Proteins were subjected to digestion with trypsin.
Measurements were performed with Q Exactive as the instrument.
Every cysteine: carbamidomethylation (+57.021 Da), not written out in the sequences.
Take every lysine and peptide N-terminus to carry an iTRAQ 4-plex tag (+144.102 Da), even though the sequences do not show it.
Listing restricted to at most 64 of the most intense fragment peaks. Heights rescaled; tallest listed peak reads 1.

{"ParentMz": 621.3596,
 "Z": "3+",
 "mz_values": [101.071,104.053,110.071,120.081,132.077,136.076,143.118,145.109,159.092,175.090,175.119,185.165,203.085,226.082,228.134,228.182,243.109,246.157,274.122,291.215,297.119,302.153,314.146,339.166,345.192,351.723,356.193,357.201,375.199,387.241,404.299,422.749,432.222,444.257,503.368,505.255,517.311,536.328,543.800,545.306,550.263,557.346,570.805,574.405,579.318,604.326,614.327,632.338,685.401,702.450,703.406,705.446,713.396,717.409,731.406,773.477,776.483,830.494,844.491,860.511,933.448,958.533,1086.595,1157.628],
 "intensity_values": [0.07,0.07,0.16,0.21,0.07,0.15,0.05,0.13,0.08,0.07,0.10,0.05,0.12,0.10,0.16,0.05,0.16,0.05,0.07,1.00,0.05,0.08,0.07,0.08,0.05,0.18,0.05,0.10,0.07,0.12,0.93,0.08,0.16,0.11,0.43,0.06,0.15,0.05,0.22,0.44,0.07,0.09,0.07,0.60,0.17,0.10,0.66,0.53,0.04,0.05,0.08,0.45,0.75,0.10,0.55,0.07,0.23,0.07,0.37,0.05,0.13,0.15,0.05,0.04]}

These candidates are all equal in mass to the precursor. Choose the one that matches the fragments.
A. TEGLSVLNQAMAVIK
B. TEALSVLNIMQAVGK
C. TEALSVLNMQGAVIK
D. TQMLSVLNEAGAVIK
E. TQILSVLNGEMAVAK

A.

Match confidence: 99%
Fragment ions: Imm-Q at 101.071 | Imm-M at 104.053 | tag ion at 145.109 | int. AM-CO at 175.090 | int. AM at 203.085 | int. LN at 228.134 | int. NQ at 243.109 | b1 at 246.157 | int. AMA at 274.122 | y1 at 291.215 | int. MAV at 302.153 | int. NQA at 314.146 | int. LNQ at 356.193 | b2 at 375.199 | y2 at 404.299 | b3 at 432.222 | y7-NH3++ at 444.257 | y3 at 503.368 | a4 at 517.311 | b4 at 545.306 | y4 at 574.405 | b5-H2O at 614.327 | b5 at 632.338 | y5 at 705.446 | b6-H2O at 713.396 | b6 at 731.406 | y6 at 776.483 | b7 at 844.491 | b8 at 958.533 | b9 at 1086.595 | b10 at 1157.628